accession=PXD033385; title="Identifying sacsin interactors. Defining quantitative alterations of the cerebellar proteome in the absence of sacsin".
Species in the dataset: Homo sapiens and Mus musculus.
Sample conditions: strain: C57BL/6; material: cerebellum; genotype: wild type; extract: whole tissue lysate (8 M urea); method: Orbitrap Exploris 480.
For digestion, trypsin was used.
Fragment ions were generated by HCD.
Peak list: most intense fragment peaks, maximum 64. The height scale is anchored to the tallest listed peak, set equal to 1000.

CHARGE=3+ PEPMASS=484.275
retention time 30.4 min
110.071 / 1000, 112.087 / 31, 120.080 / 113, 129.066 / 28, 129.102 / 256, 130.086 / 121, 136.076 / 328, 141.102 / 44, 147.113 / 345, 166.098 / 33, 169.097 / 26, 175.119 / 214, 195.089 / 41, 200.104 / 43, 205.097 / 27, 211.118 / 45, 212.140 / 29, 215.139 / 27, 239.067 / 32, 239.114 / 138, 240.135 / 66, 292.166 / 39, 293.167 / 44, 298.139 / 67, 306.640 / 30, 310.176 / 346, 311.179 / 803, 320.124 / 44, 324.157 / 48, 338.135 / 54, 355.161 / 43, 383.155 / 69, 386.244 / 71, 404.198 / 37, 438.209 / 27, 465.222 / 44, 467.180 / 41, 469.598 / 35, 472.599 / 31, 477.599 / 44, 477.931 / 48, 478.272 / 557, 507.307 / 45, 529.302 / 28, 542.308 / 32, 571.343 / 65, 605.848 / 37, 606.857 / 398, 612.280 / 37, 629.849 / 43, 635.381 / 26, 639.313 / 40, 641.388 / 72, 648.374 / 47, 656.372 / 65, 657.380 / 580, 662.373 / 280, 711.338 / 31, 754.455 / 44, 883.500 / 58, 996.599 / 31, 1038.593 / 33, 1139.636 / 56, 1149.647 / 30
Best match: HTAQIEIVRLDR (prob. 99%)
PTMs: none | Chemical formula: C62H107N21O19 | Calculated mass: 1449.8052 Da | Neutral mass: 1449.803 Da | Order not shown by the fragments: I5-E6, I7-D11
Interpreted peaks:
110.071 / 1000 <imm(H)>, 112.087 / 31 <imm(R-NH3)>, 120.080 / 113 <unassigned>, 129.066 / 28 <unassigned>, 129.102 / 256 <unassigned>, 130.086 / 121 <unassigned>, 136.076 / 328 <unassigned>, 141.102 / 44 <unassigned>, 147.113 / 345 <unassigned>, 166.098 / 33 <unassigned>, 169.097 / 26 <unassigned>, 175.119 / 214 <y1>, 195.089 / 41 <unassigned>, 200.104 / 43 <AQ internal>, 205.097 / 27 <unassigned>, 211.118 / 45 <a2>, 212.140 / 29 <unassigned>, 215.139 / 27 <unassigned>, 239.067 / 32 <unassigned>, 239.114 / 138 <b2>, 240.135 / 66 <unassigned>, 292.166 / 39 <unassigned>, 293.167 / 44 <unassigned>, 298.139 / 67 <unassigned>, 306.640 / 30 <unassigned>, 310.176 / 346 <unassigned>, 311.179 / 803 <unassigned>, 320.124 / 44 <unassigned>, 324.157 / 48 <unassigned>, 338.135 / 54 <unassigned>, 355.161 / 43 <unassigned>, 383.155 / 69 <unassigned>, 386.244 / 71 <y6²⁺>, 404.198 / 37 <unassigned>, 438.209 / 27 <b4>, 465.222 / 44 <unassigned>, 467.180 / 41 <unassigned>, 469.598 / 35 <unassigned>, 472.599 / 31 <unassigned>, 477.599 / 44 <unassigned>, 477.931 / 48 <unassigned>, 478.272 / 557 <precursor-H2O³⁺>, 507.307 / 45 <y8²⁺>, 529.302 / 28 <unassigned>, 542.308 / 32 <y4-NH3>, 571.343 / 65 <y9²⁺>, 605.848 / 37 <unassigned>, 606.857 / 398 <y10²⁺>, 612.280 / 37 <unassigned>, 629.849 / 43 <b11-H2O²⁺>, 635.381 / 26 <unassigned>, 639.313 / 40 <unassigned>, 641.388 / 72 <unassigned>, 648.374 / 47 <y11-H2O²⁺>, 656.372 / 65 <unassigned>, 657.380 / 580 <y11²⁺>, 662.373 / 280 <unassigned>, 711.338 / 31 <unassigned>, 754.455 / 44 <y6-NH3>, 883.500 / 58 <y7-NH3>, 996.599 / 31 <unassigned>, 1038.593 / 33 <unassigned>, 1139.636 / 56 <unassigned>, 1149.647 / 30 <unassigned>